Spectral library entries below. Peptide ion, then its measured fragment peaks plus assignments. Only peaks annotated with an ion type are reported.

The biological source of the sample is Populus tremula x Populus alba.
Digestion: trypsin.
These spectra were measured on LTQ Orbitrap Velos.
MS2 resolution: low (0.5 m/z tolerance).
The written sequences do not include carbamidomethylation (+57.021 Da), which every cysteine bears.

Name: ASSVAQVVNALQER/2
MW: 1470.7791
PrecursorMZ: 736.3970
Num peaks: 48
304.1 17 y2+
327.1 7 b4-H2O+
398.2 9 b5-H2O+
414.3 9 y3-H2O+
416.2 8 b5+
432.3 63 y3+
433.2 8 y3+ M+1
526.3 7 b6-H2O+
544.3 8 b6+
545.4 33 y4+
546.3 7 y4+ M+1
616.3 27 y5+
617.4 9 y5+ M+1
625.4 19 b7-H2O+
643.4 36 b7+
644.3 10 b7+ M+1
713.4 20 y6-NH3+
714.4 12 y6-NH3+ M+1
724.4 11 b8-H2O+
727.6 10 prec-H2O++
730.4 31 y6+
811.5 4 y7-H2O+
812.5 8 y7-NH3+
829.5 100 y7+
830.4 48 y7+ M+1
839.6 5 b9-NH3+
856.4 12 b9+
909.6 4 b10-H2O+
910.6 8 y8-H2O+ or b10-NH3+
927.6 20 b10+
928.5 45 y8+
929.6 21 y8+ M+1
1022.7 10 b11-H2O+
1023.6 13 b11-NH3+
1024.7 4 b11-NH3+ M+1
1039.7 7 y9-NH3+
1040.6 40 b11+
1041.7 18 b11+ M+1
1056.6 40 y9+
1057.7 19 y9+ M+1
1110.7 4 y10-NH3+
1127.7 23 y10+
1128.6 15 y10+ M+1
1151.7 4 b12-NH3+
1168.7 15 b12+
1169.6 10 b12+ M+1
1297.7 5 b13+
1298.8 4 b13+ M+1
Confidence in the match: 0.99

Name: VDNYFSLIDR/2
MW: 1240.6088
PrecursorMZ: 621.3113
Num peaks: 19
175.1 4 y1+
290.2 15 y2+
311.1 5 b3-H2O+
329.2 9 b3+
403.3 21 y3+
404.2 7 y3+ M+1
464.2 17 a4+
492.4 26 b4+
516.3 26 y4+
639.2 11 b5+
733.4 9 y6-NH3+
750.5 100 y6+
751.5 27 y6+ M+1
913.6 21 y7+
914.5 7 y7+ M+1
952.6 6 b8+
1027.7 21 y8+
1028.8 10 y8+ M+1
1049.6 4 b9-H2O+
Confidence in the match: 0.99

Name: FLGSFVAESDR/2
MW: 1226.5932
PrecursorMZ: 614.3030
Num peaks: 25
233.2 17 a2+
261.1 23 b2+
272.3 7 y2-H2O+
289.2 16 y5++
377.2 18 y3+
387.3 9 b4-H2O+
405.3 11 b4+
506.3 32 y4+
552.4 22 b5+
577.4 70 y5+
578.5 26 y5+ M+1
605.6 35 prec-H2O++
633.5 24 b6-H2O+
651.4 20 b6+
676.4 65 y6+
677.4 20 y6+ M+1
704.5 10 b7-H2O+
722.5 6 b7+
823.6 39 y7+
824.7 15 y7+ M+1
851.5 5 b8+
910.5 16 y8+
911.7 5 y8+ M+1
967.6 100 y9+
968.7 49 y9+ M+1
Confidence in the match: 0.99

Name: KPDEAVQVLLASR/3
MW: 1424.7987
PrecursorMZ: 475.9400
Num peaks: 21
175.1 10 y1+
244.2 3 y2-H2O+
262.2 22 y2+
280.2 10 y5++
333.2 74 y3+
384.8 19 b7++ or y7-H2O++
434.2 21 b8++ or y8-H2O++
446.3 100 y4+
447.3 23 y4+ M+1
491.1 27 b9++
541.4 10 b5+
547.5 52 b10++
559.4 37 y5+
560.4 12 y5+ M+1
583.0 31 b11++
626.6 8 b12++
658.4 26 y6+
659.6 9 y6+ M+1
768.5 14 b7+ or y7-H2O+
867.6 24 b8+
868.7 6 b8+ M+1
Confidence in the match: 0.99

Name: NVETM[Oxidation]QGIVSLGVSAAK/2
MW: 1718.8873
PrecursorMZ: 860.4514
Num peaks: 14
376.3 15 y4+
514.4 16 y6-H2O+
532.4 52 y6+
645.4 27 y7+
732.5 71 y8+
733.6 38 y8+ M+1
831.6 100 y9+
926.6 23 y10-H2O+
988.5 34 b9+
1001.7 29 y11+
1129.8 37 y12+
1130.7 26 y12+ M+1
1170.6 17 b11-H2O+
1377.9 42 y14+
Confidence in the match: 0.99